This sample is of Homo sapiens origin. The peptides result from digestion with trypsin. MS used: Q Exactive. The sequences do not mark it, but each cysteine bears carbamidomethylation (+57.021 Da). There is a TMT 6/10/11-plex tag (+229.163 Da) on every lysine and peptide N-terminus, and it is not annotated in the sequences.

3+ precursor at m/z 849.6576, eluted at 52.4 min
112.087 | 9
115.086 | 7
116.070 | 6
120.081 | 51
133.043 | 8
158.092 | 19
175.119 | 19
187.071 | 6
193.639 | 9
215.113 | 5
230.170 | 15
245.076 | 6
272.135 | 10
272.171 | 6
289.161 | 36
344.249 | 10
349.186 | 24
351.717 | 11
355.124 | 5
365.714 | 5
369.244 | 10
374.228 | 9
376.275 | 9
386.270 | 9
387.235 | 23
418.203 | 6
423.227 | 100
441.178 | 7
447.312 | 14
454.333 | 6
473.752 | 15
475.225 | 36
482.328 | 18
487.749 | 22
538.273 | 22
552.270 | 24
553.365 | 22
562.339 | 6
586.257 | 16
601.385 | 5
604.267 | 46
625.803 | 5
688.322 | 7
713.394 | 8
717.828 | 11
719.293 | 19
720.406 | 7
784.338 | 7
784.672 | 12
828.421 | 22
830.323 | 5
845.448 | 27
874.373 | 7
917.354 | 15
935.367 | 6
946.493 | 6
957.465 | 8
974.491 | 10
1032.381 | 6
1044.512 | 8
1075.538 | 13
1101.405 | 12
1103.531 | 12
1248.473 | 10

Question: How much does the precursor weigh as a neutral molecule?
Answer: 2545.951 Da, where the mass equals 3 times (m/z − 1.00728).

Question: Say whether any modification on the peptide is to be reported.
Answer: Yes. Mods: phosphorylation on S9 and phosphorylation on S11.

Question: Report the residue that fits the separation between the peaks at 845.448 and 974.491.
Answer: The gap comes to 129.043. The residue that fits is glutamate (E), residue mass 129.043.

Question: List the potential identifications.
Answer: RIACDEEFS[Phospho]DS[Phospho]EDEGEGGR
Posterior probability: 0.99
Other possibilities: none in contention

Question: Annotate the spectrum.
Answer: 112.087 is imm R-NH3 | 120.081 is imm F | 133.043 is imm C(cam) | 158.092 is y1-NH3+ | 175.119 is y1+ | 187.071 is int EG | 193.639 is b1++ | 215.113 is y2-NH3+ | 230.170 is intact tag | 245.076 is int DE | 272.135 is y3-NH3+ | 289.161 is y3+ | 365.714 is b4++ | 386.270 is b1+ | 418.203 is y4+ | 423.227 is b5++ | 475.225 is y5+ | 482.328 is b2-NH3+ | 487.749 is b6++ | 552.270 is b7++ | 553.365 is b3-NH3+ | 586.257 is y6-H2O+ | 604.267 is y6+ | 625.803 is b8++ | 713.394 is b4-NH3+ | 717.828 is b10-H3PO4++ | 719.293 is y7+ | 828.421 is b5-NH3+ | 830.323 is y8-H2O+ | 845.448 is b5+ | 917.354 is y9-H3PO4+ | 946.493 is a6+ | 957.465 is b6-NH3+ | 974.491 is b6+ | 1032.381 is y10-H3PO4+ | 1075.538 is a7+ | 1103.531 is b7+

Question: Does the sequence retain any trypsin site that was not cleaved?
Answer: 1 in total, after R1.

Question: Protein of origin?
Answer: Histone deacetylase 2 (HDAC2, Q92769), residues 414 to 432.

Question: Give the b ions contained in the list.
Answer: b1, b4, b5, b6, b7 and b8.